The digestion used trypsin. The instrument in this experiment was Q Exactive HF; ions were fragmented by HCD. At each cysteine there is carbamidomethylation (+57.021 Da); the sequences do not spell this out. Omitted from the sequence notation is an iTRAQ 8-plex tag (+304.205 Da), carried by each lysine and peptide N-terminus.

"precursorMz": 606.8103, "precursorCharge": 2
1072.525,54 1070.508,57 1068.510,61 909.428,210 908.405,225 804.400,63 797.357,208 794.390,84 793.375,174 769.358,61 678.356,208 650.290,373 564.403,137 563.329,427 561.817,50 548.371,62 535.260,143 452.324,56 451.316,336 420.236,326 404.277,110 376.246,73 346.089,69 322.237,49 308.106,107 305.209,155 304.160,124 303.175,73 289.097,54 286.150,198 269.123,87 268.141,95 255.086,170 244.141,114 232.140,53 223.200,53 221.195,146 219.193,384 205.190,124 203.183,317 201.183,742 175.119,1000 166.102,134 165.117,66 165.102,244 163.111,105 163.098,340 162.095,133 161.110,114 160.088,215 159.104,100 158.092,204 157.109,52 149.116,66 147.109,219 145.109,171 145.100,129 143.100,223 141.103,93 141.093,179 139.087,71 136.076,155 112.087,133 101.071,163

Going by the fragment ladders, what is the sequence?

Neutral precursor mass: 1211.606 Da, from m/z 606.8103 at charge 2+.

Here is the y series, read from the C-terminus and starting from water plus a proton (19.018):
y1 175.119: +156.101 = R
y2 303.175: +128.056 = Q
y4 563.329: +260.154 = a gap (could be F + L/I, in either order)
y5 678.356: +115.027 = D
y6 793.375: +115.019 = D
Subtracting the last y ion from MH+: 419.24 = D with the terminal +304.21

b-ion series, N-terminus onward, starting at 1.007 (a proton):
b1 420.236: +419.229 = D with the terminal +304.21
b2 535.260: +115.024 = D
b3 650.290: +115.030 = D
b4 797.357: +147.067 = F
What is left from the last b ion to MH+ less water: 397.25 = an unread stretch

Given the precursor mass, the b ion at 797.357 and the y ion at 303.175 break bonds that are 113.09 apart: L/I

The matched peptide is DDDFIQR, calculated mass 1211.609 Da. Caveat: nothing in these steps tells L from I.

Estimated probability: 0.99
Fragment ions: 101.071 -> immonium Q, 112.087 -> immonium R-NH3, 157.109 -> y1-H2O+, 158.092 -> y1-NH3+, 175.119 -> y1+, 286.150 -> y2-NH3+, 303.175 -> y2+, 305.209 -> cleaved tag, 420.236 -> b1+, 535.260 -> b2+, 563.329 -> y4+, 650.290 -> b3+, 678.356 -> y5+, 769.358 -> a4+, 793.375 -> y6+, 797.357 -> b4+